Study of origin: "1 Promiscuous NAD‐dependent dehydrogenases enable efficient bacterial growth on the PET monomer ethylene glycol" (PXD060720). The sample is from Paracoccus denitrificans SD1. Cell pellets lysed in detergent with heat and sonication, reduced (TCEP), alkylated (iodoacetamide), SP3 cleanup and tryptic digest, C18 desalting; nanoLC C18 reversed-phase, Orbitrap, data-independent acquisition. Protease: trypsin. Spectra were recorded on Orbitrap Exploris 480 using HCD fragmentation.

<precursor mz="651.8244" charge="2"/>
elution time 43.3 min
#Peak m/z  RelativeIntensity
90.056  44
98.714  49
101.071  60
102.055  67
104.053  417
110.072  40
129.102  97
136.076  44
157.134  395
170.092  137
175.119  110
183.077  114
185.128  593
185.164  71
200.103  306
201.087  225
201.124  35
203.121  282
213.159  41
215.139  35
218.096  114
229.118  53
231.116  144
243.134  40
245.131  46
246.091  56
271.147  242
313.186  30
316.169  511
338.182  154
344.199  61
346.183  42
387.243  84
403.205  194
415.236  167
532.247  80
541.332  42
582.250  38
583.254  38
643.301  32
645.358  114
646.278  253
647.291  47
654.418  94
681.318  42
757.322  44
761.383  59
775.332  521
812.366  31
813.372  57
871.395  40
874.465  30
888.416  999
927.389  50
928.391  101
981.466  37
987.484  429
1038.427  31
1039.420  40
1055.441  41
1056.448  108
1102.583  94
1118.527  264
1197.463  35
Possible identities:
1. ALMVLENEGGNR (99%)
Mods: none | Formula: C53H91N17O19S | Theoretical neutral mass: 1301.6398 Da | Explained intensity: 64% | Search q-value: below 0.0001 | Protein: Helicase HerA-like C-terminal domain-containing protein (Pden_1380, A1B1T7) | Organism: Paracoccus denitrificans | Precursor neutral mass: 1301.634 Da | Residues whose order the peaks leave open: A1-L2, E6-N7, G10-N11
Assigned peaks:
102.06  immonium E
104.05  immonium M
157.13  a2
175.12  y1
185.13  b2
185.16  VL-CO internal
203.12  MV-CO internal
213.16  VL internal
215.14  LE-CO internal
231.12  MV internal
243.13  LE internal
245.13  LM internal
316.17  b3
344.20  LMV internal
346.18  y3
387.24  a4
403.21  y4
415.24  b4
532.25  y5
757.32  y7-H2O
775.33  y7
871.40  y8-NH3
888.42  y8
987.48  y9
1118.53  y10
Looks chimeric with: NMQDMVEDYR [z=2] - b2 246.09, y2 338.18, y4 582.25, y5 681.32, y6 812.37, y7 927.39, y8 1055.44